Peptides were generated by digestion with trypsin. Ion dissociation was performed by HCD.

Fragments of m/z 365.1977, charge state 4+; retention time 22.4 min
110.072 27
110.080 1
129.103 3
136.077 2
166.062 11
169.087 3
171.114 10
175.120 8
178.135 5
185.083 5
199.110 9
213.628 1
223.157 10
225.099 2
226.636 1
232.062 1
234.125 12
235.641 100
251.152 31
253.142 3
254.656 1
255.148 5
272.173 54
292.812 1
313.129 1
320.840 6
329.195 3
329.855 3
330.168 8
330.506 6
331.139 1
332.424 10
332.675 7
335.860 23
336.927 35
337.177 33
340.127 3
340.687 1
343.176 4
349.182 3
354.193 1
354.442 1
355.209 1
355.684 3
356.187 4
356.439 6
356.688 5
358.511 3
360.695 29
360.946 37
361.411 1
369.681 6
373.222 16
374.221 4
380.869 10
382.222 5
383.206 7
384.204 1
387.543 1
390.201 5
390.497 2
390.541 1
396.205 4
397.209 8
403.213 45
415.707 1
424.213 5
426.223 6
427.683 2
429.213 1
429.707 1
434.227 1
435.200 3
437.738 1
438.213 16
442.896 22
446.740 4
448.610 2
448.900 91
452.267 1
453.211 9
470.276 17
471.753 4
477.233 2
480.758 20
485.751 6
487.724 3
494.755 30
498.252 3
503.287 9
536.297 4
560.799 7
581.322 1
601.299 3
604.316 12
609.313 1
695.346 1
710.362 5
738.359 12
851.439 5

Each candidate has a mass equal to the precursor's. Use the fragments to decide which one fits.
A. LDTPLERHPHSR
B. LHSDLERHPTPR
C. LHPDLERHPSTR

B.

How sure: high
Peak annotations:
- 110.072: imm(H)
- 171.114: int(PT-28)
- 175.120: y1
- 199.110: int(PT)
- 223.157: a2
- 225.099: int(HS)
- 226.636: y4-18^2
- 235.641: y4^2
- 251.152: b2
- 255.148: y6^3
- 272.173: y2
- 330.168: b8^3
- 335.860: y8^3
- 336.927: y11^4
- 337.177: y11^4 13C
- 340.127: int(HSD)
- 355.209: y3-18
- 360.695: parent-18^4
- 360.946: parent-17^4
- 373.222: y3
- 382.222: y6^2
- 396.205: b10^3
- 403.213: y10^3
- 426.223: b7^2
- 435.200: b4-18
- 437.738: y7-18^2
- 446.740: y7^2
- 448.900: y11^3
- 452.267: y4-18
- 453.211: b4
- 470.276: y4
- 485.751: b8-18^2
- 494.755: b8^2
- 503.287: y8^2
- 536.297: int(LERH)
- 560.799: y9^2
- 604.316: y10^2
- 695.346: b6
- 851.439: b7